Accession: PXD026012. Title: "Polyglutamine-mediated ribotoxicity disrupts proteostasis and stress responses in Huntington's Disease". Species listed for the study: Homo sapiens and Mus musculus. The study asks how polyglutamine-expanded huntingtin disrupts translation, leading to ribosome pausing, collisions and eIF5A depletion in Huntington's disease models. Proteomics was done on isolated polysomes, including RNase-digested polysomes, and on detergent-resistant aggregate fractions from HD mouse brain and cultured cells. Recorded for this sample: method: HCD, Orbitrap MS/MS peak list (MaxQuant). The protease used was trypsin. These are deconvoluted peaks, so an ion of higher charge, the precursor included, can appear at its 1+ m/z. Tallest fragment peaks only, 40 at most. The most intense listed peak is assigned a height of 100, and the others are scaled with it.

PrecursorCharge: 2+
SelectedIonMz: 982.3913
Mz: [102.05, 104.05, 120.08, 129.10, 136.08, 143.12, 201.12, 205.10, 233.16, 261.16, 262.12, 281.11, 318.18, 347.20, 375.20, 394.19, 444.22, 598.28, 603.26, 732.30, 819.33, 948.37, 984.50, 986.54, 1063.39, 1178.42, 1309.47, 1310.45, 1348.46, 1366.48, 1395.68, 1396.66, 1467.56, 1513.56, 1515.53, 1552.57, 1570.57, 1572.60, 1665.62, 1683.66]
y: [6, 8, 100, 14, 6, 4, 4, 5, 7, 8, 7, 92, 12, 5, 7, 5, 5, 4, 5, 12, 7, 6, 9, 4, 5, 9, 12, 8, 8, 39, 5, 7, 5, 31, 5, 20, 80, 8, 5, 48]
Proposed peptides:
1. KEESEESEDDMGFGLFD (confidence 99%)
Formula: C82H118N18O36S; Calculated mass: 1962.7677 Da; Share of listed intensity explained: 85%; Bonds covered: 11 of 16; Source protein: Large ribosomal subunit protein P1 (Rplp1, P47955); Species: Mus musculus; Order taken from the database: K1-E5, F16-D17
Annotation: 281.11 = y2 | 394.19 = y3 | 598.28 = y5 | 603.26 = b5 | 732.30 = b6 | 819.33 = b7 | 948.37 = b8 | 1063.39 = b9 | 1178.42 = b10 | 1309.47 = b11 | 1366.48 = b12 | 1513.56 = b13 | 1570.57 = b14 | 1683.66 = b15 | 1348.46 = b12-H2O | 1552.57 = b14-H2O | 205.10 = int(GF) | 233.16 = int(LF-CO) | 261.16 = int(LF) | 262.12 = int(GFG) | 318.18 = int(FGL) | 375.20 = int(GFGL) | 102.05 = immonium E | 104.05 = immonium M | 120.08 = immonium F